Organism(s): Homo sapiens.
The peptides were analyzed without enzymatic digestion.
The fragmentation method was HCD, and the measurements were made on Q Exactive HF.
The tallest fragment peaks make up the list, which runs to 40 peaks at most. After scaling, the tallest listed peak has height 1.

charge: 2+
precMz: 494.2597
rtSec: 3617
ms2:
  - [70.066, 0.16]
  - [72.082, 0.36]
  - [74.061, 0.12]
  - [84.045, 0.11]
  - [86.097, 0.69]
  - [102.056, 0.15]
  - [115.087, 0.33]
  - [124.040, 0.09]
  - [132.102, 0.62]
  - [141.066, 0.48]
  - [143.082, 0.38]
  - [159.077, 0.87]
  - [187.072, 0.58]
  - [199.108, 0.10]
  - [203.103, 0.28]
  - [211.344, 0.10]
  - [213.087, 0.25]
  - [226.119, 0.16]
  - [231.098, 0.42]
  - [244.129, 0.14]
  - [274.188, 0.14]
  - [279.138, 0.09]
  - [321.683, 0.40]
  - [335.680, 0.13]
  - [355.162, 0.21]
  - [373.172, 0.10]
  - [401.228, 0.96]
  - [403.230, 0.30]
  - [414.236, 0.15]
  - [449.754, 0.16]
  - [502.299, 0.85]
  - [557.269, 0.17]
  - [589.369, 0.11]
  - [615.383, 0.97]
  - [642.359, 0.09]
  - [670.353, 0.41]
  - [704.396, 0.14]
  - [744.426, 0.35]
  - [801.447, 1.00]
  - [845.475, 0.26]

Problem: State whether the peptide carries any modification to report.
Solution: Modifications to report: none.

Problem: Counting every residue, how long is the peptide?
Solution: Its length is 9 residues.

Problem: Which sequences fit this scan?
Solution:
- GEPDRTSLL, 0.98

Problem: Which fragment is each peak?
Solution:
70.066,imm. P
74.061,imm. T
84.045,imm. E-H2O
86.097,imm. L/I
102.056,imm. E
132.102,y1+
159.077,a2+
187.072,b2+
401.228,y7++
557.269,PDRTS internal
589.369,y5+
670.353,PDRTSL internal
704.396,y6+
801.447,y7+

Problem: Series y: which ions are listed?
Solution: y1, y5, y6 and y7.

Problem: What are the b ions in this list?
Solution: b2.

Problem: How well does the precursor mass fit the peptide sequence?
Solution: The calculated m/z comes out at 494.2589, for an error of +1.6 ppm.

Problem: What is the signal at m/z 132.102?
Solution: The ion observed at m/z 132.102 is y1+. It represents the last residue (L), charge 1+.